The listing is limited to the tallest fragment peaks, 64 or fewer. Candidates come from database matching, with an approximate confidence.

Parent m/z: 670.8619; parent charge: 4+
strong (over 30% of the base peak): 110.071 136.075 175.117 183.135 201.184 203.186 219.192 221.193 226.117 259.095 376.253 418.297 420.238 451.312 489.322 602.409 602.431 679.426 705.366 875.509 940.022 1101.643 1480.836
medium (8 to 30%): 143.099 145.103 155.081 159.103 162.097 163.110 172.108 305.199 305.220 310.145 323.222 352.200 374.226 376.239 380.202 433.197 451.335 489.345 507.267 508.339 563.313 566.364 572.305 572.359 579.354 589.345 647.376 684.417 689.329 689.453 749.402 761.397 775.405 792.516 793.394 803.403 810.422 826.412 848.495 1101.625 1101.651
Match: [iTRAQ8plex]-ALISGEPVEPGPQPPDLLDK[iTRAQ8plex], probability 99%
Theoretical neutral mass: 2679.4945 Da
Precursor mass error: -28.3 ppm
Explained intensity: 27%
Taxon: Arachis hypogaea
Residues whose order the peaks leave open: G5-E6, P7-E9, P10-Q13, P14-D16
Matched peaks: 451.312: y1 | 1101.643: y7 | 875.509: b6 | 376.253: b1 | 1480.836: y11 | 602.409: b3 | 679.426: y3 | 566.364: y2 | 310.145: internal PPD | 489.345: b2 | 792.516: y4 | 689.453: b4

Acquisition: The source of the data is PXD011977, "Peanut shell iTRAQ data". The sample is from Arachis hypogaea. Experimental condition: run type: fraction series; material: shell; extract: high-pH reversed-phase peptide fraction; itraq channels: mixed treatment conditions. Cleavage enzyme: trypsin. The data come from TripleTOF 5600.